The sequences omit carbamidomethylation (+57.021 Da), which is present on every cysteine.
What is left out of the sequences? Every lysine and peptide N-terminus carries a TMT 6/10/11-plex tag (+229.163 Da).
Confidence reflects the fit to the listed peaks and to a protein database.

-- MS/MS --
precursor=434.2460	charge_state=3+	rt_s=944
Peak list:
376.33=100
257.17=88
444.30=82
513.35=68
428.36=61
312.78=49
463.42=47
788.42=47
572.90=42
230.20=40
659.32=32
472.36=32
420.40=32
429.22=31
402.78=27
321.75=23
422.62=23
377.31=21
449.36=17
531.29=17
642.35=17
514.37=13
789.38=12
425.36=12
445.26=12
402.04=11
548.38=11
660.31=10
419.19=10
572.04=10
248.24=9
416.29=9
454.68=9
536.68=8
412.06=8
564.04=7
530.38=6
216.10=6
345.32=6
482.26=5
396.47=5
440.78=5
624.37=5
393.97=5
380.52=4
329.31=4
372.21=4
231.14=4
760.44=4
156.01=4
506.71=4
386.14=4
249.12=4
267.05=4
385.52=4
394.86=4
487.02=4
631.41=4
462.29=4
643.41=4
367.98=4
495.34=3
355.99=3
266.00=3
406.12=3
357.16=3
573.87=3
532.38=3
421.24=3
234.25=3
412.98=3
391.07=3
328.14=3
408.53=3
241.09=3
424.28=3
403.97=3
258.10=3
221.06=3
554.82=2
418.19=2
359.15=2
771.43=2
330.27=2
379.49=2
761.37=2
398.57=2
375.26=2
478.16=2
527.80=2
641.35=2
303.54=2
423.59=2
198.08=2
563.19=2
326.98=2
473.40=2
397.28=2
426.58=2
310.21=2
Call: VDSQEHK - 99%
Modifications: only the fixed ones
Elemental formula: C50[13C]8H95N13[15N]2O18
Monoisotopic mass: 1299.7189 Da
Error: -2.1 ppm
Intensity explained: 46%
Taxon: Mus musculus
Measured neutral mass: 1299.716 Da
Order not fixed by the main ion series: none
Matched peaks:
376.33 → y1
513.35 → y2
642.35 → y3
329.31 → b1
444.30 → b2
531.29 → b3
659.32 → b4
788.42 → b5
463.42 → b6++
495.34 → y2-H2O
624.37 → y3-H2O
416.29 → a2
454.68 → b6-NH3++ or b6-H2O++
428.36 → precursor-H2O+++
377.31 → y1 isotope
445.26 → b2 isotope
514.37 → y2 isotope
532.38 → b3 isotope
643.41 → y3 isotope
660.31 → b4 isotope
789.38 → b5 isotope

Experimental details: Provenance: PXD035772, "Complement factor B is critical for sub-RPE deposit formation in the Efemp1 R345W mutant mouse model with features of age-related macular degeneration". Species sampled: Mus musculus. The proteins underwent trypsin digestion. The spectra come from Orbitrap Fusion Lumos, and fragmentation was by CID. Fragments were measured at unit resolution, so match them within 0.5 m/z.